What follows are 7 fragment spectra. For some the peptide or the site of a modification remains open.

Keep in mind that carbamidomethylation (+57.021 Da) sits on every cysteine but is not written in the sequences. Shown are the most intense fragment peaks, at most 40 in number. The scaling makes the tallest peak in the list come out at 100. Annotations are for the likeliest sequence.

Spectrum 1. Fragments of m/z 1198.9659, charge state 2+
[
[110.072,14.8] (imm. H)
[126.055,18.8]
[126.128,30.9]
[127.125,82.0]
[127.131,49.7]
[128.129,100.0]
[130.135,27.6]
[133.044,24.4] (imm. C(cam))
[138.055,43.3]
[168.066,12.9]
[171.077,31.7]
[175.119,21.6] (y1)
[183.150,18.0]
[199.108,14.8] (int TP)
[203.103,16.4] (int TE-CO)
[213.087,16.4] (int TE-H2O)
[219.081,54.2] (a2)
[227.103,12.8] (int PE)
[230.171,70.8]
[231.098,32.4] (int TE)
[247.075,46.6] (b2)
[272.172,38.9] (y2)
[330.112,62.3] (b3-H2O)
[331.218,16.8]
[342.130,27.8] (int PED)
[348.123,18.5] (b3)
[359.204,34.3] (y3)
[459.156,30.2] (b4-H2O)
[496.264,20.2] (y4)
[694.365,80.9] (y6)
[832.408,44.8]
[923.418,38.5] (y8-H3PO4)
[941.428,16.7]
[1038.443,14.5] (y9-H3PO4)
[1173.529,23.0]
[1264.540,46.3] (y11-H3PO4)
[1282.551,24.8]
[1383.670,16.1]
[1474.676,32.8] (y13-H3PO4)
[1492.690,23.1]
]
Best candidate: DMTECSTPLPEDCS[Phospho]PTHSPR (0.98)
Intensity explained: 52%
Source protein: A-kinase anchor protein 13 (Akap13, E9Q394)
Species: Mus musculus
Residues whose order the peaks leave open: D1-M2, E4-S14, P15-T16

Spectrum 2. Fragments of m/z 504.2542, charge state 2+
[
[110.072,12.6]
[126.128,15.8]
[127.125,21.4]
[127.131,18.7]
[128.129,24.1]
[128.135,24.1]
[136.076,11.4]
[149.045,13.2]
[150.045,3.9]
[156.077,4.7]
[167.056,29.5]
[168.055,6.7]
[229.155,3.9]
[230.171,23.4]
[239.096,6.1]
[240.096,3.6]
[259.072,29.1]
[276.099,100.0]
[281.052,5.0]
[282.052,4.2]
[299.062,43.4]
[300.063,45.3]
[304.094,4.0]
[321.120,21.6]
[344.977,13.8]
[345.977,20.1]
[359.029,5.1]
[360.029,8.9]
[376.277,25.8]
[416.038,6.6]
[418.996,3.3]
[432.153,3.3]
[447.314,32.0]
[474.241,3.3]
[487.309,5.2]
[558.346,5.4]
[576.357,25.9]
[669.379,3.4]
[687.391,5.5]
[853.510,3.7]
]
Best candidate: none found

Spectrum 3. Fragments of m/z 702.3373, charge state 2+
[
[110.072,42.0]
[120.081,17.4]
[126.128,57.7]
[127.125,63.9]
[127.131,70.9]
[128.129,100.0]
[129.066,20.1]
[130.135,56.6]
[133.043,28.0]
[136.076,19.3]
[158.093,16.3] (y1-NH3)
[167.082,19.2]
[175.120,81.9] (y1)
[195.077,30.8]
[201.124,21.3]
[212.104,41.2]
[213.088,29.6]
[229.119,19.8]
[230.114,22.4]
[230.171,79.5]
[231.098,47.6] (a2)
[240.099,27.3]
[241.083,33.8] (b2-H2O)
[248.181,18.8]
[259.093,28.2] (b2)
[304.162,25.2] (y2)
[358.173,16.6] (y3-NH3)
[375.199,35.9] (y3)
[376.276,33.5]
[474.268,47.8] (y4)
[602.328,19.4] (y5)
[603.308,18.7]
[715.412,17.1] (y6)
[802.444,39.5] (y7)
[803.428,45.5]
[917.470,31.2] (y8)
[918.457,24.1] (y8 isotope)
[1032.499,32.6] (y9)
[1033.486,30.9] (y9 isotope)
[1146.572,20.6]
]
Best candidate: Q[Deamidated]ELN[Deamidated]DSLQVAER (0.65) or QELN[Deamidated]DSLQ[Deamidated]VAER (0.30)
Source protein: Clusterin (Clu, Q06890)
Species: Mus musculus

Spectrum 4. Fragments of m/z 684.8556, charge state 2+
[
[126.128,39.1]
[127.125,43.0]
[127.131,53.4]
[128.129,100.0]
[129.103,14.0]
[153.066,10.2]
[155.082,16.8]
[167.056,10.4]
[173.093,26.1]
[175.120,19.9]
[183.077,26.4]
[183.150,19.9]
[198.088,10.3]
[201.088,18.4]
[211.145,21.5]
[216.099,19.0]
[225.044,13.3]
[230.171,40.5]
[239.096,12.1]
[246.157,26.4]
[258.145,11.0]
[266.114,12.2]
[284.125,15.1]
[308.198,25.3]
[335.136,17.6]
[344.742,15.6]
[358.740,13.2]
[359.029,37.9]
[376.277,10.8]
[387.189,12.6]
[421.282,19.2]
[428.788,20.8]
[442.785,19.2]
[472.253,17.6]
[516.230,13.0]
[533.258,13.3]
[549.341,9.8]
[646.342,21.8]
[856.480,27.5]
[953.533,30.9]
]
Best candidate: no confident match

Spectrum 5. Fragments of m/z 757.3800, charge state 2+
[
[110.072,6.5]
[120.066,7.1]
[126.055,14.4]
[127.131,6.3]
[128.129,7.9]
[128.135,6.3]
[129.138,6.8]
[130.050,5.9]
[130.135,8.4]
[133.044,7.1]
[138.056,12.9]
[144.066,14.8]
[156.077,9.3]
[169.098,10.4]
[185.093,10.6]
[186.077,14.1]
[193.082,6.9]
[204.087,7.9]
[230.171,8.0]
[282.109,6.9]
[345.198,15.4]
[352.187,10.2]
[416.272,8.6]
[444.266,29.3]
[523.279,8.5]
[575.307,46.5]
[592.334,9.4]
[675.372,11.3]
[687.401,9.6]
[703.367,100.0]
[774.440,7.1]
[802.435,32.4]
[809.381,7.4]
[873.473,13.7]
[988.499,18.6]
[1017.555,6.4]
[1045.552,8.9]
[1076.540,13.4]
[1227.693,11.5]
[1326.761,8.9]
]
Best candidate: no reliable match

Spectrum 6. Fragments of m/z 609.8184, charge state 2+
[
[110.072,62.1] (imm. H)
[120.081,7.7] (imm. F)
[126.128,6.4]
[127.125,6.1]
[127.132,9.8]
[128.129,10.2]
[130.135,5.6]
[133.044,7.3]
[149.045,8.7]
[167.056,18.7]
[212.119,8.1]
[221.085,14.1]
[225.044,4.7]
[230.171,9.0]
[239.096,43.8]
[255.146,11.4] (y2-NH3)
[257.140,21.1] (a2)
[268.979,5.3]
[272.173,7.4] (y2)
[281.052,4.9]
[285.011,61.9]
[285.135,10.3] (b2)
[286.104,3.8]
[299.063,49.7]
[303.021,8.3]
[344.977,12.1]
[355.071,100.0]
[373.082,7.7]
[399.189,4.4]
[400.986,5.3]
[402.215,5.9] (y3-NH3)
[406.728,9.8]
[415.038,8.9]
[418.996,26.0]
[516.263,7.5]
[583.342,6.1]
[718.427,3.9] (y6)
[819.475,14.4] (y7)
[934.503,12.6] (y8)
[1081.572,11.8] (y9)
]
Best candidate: HFN[Deamidated]TSLVFPR (0.99)
Intensity explained: 26%
Source protein: Thioredoxin domain-containing protein 11 (Txndc11, Q8K2W3)
Species: Mus musculus
Residues whose order the peaks leave open: S5-F8, P9-R10

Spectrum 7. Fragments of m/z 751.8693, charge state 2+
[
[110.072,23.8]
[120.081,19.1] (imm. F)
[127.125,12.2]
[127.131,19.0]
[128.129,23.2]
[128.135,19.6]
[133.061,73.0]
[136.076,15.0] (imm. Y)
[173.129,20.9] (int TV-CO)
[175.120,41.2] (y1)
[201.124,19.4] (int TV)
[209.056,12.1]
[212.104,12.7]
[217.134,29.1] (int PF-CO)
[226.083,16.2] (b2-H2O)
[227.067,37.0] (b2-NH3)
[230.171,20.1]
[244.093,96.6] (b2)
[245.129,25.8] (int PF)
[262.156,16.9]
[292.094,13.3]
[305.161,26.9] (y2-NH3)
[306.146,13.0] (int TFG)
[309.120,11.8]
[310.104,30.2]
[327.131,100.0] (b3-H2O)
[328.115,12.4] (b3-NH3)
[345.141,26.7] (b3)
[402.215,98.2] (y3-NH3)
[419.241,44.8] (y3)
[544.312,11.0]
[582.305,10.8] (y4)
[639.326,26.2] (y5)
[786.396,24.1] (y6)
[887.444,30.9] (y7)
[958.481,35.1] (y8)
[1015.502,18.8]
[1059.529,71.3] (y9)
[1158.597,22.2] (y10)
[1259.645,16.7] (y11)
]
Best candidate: N[Deamidated]QTVTATFGYPFR (0.65) or NQ[Deamidated]TVTATFGYPFR (0.30)
Source protein: Synaptophysin-like protein 1 (Sypl1, O09117)
Species: Mus musculus

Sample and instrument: Species of origin: Mus musculus.